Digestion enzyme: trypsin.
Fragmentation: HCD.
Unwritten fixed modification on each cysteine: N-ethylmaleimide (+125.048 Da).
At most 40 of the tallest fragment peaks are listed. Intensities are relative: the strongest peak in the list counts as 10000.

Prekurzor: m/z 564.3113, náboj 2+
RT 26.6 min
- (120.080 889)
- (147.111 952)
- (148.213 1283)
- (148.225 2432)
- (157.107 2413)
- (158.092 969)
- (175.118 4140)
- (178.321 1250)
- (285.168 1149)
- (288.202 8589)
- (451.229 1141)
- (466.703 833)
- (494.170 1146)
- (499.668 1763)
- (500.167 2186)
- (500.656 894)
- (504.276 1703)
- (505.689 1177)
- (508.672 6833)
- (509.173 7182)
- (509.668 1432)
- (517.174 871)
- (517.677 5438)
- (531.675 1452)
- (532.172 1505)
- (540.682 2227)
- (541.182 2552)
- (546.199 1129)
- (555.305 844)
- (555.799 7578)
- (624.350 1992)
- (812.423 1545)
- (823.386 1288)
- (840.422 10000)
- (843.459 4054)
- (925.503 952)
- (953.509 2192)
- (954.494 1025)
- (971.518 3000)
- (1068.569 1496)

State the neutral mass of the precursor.
Neutral mass = 2 × (m/z − 1.00728) = 1126.608 Da.

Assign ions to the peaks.
y1 +R at 175.118, y2 +L at 288.202, y4 +SE at 504.276, y7 +PIE at 843.459, y8 +Q at 971.518, b2 +RQ at 285.168, b5 +PIE at 624.350, b7 +SE at 840.422, b8 +L at 953.509, y1-H2O at 157.107, y1-NH3 at 158.092, y8-NH3 at 954.494, b7-NH3 at 823.386, a7 at 812.423, prec-H2O²⁺ at 555.305, prec-NH3²⁺ at 555.799

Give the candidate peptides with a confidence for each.
- RQPIESELR, probability 0.99